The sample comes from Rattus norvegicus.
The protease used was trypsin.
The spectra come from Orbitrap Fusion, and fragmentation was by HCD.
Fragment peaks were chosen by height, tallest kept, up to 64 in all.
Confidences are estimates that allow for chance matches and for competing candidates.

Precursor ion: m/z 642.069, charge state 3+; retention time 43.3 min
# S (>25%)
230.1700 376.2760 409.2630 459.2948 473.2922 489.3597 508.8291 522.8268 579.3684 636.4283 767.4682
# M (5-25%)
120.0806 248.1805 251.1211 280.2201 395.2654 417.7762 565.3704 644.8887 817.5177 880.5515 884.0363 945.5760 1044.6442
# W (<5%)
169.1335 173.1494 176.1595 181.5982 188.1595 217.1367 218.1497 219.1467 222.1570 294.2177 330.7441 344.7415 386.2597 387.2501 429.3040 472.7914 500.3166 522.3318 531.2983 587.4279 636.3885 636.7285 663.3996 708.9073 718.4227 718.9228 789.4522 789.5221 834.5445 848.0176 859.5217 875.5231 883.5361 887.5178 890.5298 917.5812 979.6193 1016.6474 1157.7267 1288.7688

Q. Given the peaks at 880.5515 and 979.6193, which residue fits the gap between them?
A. That is a gap of 99.0678, so it matches valine (V) (residue mass 99.0684).

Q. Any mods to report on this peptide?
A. Yes, the peptide bears a TMT 6/10/11-plex tag on the N-terminus, a TMT 6/10/11-plex tag on K1 and a TMT 6/10/11-plex tag on K10.

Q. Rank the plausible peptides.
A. (tmt)-K(tmt)TEQVIMFLK(tmt)
Estimated confidence: very strong

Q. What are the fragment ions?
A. {"376.2760": "y1+", "489.3597": "y2+", "636.4283": "y3+", "767.4682": "y4+", "880.5515": "y5+", "979.6193": "y6+", "587.4279": "b1+", "294.2177": "b1++", "344.7415": "b2++", "817.5177": "b3+", "409.2630": "b3++", "945.5760": "b4+", "473.2922": "b4++", "1044.6442": "b5+", "522.8268": "b5++", "1157.7267": "b6+", "579.3684": "b6++", "1288.7688": "b7+", "644.8887": "b7++", "718.4227": "b8++", "789.5221": "a3+", "917.5812": "a4+", "1016.6474": "a5+", "636.3885": "precursor-NH3+++", "120.0806": "Imm-F", "230.1700": "cleaved tag", "636.7285": "precursor-NH3+++ 13C", "718.9228": "b8++ 13C"}

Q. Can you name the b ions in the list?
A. b1, b2, b3, b4, b5, b6, b7 and b8.